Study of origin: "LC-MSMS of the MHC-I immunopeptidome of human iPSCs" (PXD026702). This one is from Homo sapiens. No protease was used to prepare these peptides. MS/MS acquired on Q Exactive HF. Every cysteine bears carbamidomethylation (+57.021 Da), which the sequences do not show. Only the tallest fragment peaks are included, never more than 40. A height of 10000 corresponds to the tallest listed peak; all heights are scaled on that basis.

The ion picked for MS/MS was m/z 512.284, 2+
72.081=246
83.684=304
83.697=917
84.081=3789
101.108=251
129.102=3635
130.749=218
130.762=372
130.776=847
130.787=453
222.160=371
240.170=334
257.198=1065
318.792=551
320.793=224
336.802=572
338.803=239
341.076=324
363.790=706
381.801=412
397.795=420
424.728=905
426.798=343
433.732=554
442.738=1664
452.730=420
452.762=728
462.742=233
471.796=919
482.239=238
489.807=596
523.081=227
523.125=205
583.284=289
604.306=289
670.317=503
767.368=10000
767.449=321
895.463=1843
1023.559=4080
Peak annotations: [(482.239, "y4"), (583.284, "y5 +T"), (670.317, "y6 +S"), (767.368, "y7 +P"), (895.463, "y8 +K"), (257.198, "b2 +KK"), (240.170, "b2-NH3"), (101.108, "a1"), (1023.559, "p"), (84.081, "imm(K-NH3)")]
Ranking: {"KKPSTGSRY": "99%"}
Modifications: none; Calculated monoisotopic mass: 1022.5509 Da; Share of listed intensity explained: 55%; Backbone bonds with an ion: 5 of 8; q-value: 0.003; Protein match: Condensin complex subunit 1 (NCAPD2, Q15021); Residues the ladder does not order: G6-Y9